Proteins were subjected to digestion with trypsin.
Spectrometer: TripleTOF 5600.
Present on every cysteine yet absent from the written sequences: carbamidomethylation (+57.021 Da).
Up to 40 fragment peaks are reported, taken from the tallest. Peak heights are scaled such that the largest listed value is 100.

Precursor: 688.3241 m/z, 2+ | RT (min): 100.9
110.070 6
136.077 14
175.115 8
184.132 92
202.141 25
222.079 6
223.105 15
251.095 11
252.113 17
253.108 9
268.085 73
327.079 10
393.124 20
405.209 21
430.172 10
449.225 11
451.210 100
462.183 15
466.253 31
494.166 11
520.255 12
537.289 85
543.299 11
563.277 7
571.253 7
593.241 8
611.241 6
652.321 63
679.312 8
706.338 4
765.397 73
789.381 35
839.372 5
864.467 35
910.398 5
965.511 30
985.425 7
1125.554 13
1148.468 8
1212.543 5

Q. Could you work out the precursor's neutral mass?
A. 1374.634 Da = 2 × (m/z − 1.00728).

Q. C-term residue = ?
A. That is arginine (R).

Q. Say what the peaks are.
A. y4 = 466.253; y5 = 537.289; y6 = 652.321; y7 = 765.397; y8 = 864.467; y9 = 965.511; y10 = 1125.554; y10^2+ = 563.277; b5 = 611.241; b7 = 839.372; b8 = 910.398; y4-NH3 = 449.225; y5-NH3 = 520.255; b3-H2O = 393.124; b4-H2O = 494.166; b5-H2O = 593.241; a2 = 223.105; p-H2O^2+ = 679.312; imm H = 110.070; imm Y = 136.077

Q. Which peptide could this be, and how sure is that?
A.
  YSCTVIDAPGHR (prob. 99%)